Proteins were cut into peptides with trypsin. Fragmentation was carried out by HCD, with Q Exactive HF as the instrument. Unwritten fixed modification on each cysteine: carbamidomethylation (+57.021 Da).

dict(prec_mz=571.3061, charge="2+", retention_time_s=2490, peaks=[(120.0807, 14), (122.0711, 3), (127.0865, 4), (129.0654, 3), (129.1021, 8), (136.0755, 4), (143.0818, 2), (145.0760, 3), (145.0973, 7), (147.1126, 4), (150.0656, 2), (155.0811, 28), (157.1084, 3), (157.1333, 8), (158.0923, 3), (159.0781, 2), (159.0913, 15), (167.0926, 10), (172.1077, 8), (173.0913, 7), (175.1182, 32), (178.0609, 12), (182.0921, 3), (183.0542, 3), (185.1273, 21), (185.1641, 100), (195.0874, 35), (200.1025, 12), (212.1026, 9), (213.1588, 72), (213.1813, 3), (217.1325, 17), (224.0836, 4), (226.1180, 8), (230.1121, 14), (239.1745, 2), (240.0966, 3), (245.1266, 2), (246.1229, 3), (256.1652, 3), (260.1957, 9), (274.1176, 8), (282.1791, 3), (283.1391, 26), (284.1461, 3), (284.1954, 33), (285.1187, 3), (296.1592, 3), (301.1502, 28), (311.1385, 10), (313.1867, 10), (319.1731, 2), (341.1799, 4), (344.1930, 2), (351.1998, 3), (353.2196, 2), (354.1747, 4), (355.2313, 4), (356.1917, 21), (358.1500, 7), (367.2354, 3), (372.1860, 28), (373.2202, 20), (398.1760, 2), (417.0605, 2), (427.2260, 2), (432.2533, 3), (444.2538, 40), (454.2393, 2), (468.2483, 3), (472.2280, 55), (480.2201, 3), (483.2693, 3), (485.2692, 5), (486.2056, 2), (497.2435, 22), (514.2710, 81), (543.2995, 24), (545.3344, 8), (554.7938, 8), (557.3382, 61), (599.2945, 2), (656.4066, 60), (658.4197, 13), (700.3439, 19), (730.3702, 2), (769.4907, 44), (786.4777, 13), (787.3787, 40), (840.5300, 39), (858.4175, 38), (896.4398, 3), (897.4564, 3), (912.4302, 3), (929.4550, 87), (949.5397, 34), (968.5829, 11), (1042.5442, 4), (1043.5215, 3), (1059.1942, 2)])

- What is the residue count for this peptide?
  10 amino acid residues.

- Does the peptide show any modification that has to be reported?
  None.

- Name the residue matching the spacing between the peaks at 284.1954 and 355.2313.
  The residue matching the gap of 71.0359 is alanine (A), residue mass 71.0371.

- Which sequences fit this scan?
  1. VLAASWPQNR: 99%

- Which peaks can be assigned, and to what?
  y1: 175.12
y4: 514.27
y5: 700.34
y6: 787.38
y7: 858.42
y8: 929.46
y9: 1042.54
b2: 213.16
b3: 284.20
b4: 355.23
y1-H2O: 157.11
y1-NH3: 158.09
y4-NH3: 497.24
y8-NH3: 912.43
a2: 185.16
internal-AAS-H2O: 212.10
internal-AAS: 230.11
internal-LAA: 256.17
imm. W: 159.09
Likely co-fragmented peptide: ATQALVLAPTR, 2+, precursor 570.84. Ions: b2 173.09, b3 301.15, b4 372.19, y3 373.22, y4 444.25, b5 485.27, y5 557.34, y6 656.41, y7 769.49, y8 840.53, y9 968.58